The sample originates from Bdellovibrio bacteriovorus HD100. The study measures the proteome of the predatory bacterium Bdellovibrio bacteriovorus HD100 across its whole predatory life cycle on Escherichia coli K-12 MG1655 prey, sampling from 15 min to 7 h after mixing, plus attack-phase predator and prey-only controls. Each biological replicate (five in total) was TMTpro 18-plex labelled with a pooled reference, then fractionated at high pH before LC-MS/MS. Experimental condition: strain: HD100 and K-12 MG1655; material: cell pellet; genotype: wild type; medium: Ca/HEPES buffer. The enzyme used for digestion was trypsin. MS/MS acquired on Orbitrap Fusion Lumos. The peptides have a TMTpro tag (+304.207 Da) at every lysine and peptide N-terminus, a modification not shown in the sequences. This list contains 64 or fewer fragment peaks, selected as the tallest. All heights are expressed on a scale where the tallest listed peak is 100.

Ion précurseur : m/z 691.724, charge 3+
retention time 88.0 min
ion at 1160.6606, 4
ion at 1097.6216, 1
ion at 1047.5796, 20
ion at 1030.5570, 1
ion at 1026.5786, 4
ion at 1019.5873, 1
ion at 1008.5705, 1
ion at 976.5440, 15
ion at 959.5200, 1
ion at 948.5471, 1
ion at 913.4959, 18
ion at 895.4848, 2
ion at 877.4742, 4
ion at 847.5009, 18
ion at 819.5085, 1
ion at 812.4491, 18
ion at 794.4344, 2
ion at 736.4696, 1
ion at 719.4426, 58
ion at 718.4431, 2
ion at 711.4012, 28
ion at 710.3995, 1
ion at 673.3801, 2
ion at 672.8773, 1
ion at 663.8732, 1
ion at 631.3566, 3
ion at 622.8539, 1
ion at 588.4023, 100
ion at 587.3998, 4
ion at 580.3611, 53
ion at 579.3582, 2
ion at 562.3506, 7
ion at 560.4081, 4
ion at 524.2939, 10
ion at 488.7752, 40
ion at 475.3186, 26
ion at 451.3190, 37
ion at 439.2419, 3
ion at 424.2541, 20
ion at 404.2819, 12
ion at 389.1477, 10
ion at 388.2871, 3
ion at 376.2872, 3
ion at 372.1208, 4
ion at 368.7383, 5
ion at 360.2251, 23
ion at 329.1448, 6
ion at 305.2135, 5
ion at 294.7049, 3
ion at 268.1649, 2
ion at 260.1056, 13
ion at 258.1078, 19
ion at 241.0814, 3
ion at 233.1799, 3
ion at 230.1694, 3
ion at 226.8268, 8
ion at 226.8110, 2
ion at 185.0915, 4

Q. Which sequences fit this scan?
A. VAIMQEALTTMEK (99%)

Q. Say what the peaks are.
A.
| m/z | ion |
|---|---|
| 258.1078 | internal QE |
| 260.1056 | internal MQ |
| 305.2135 | whole tag |
| 329.1448 | internal QEA |
| 376.2872 | a(1) |
| 389.1477 | internal MQE |
| 404.2819 | b(1) |
| 451.3190 | y(1) |
| 475.3186 | b(2) |
| 560.4081 | a(3) |
| 562.3506 | y(2)-H2O |
| 580.3611 | y(2) |
| 588.4023 | b(3) |
| 711.4012 | y(3) |
| 719.4426 | b(4) |
| 794.4344 | y(4)-H2O |
| 812.4491 | y(4) |
| 819.5085 | a(5) |
| 847.5009 | b(5) |
| 895.4848 | y(5)-H2O |
| 913.4959 | y(5) |
| 948.5471 | a(6) |
| 959.5200 | b(6)-NH3 |
| 976.5440 | b(6) |
| 1008.5705 | y(6)-H2O |
| 1019.5873 | a(7) |
| 1026.5786 | y(6) |
| 1030.5570 | b(7)-NH3 |
| 1047.5796 | b(7) |
| 1097.6216 | y(7) |
| 1160.6606 | b(8) |

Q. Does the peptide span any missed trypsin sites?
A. Zero missed sites.

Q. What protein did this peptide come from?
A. Uncharacterized protein (Bd0635, Q6MQ49), residues 97 to 109.

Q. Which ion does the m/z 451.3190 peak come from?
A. mz=451.3190; ion=y(1); description=the last residue (K), charge 1+